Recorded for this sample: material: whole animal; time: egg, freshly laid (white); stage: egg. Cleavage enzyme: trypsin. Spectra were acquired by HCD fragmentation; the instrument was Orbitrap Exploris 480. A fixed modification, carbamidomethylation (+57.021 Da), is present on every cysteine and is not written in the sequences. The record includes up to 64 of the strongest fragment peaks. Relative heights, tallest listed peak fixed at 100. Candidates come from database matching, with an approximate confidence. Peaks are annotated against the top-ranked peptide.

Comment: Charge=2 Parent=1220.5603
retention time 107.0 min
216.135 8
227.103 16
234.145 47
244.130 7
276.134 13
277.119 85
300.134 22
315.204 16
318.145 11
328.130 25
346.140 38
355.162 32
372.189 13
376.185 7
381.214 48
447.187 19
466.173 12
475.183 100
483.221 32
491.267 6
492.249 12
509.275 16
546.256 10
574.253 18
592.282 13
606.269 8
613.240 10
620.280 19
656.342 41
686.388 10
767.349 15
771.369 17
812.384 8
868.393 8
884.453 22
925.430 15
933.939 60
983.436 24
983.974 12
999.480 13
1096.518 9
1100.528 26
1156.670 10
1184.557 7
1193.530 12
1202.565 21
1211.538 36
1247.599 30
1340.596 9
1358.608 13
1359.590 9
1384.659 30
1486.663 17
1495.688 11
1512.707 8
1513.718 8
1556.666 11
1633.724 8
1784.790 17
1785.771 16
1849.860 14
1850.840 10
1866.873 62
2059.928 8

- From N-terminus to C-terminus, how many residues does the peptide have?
  Its length is 20 residues.

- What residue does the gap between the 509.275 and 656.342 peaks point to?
  The residue matching the gap of 147.067 is phenylalanine (F), residue mass 147.068.

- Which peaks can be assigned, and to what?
  b4: 475.183
int. FE: 277.119
y15: 1866.873
y15++: 933.939
y3: 381.214
y2: 234.145
y5: 656.342
b3: 346.140
int. PEQ: 355.162
int. PEQQ: 483.221
y11: 1384.659
y10: 1247.599
y9: 1100.528
b3-H2O: 328.130
y7: 884.453
a4: 447.187
int. PEQQH: 620.280
b5: 574.253
y6: 771.369
b15: 1784.790
int. PE: 227.103
y4: 509.275
y15-NH3++: 925.430
int. PEQQHF: 767.349
y15-NH3: 1849.860
y8: 999.480
int. FQ: 276.134
b10: 1193.530
y4-NH3: 492.249
a3: 318.145
b13: 1556.666
y12-NH3: 1495.688
a5: 546.256
b11: 1340.596
y12 iso1: 1513.718
y13-NH3++: 812.384
y2-H2O: 216.135
y12: 1512.707
int. FEV: 376.185
y4-H2O: 491.267

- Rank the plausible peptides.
  (pyro)-QSFEVPEQQHFTDLDFQFSK
How sure: confident, 99%

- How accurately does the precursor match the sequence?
  Calculation gives m/z 1220.5582, hence an error of +1.7 ppm.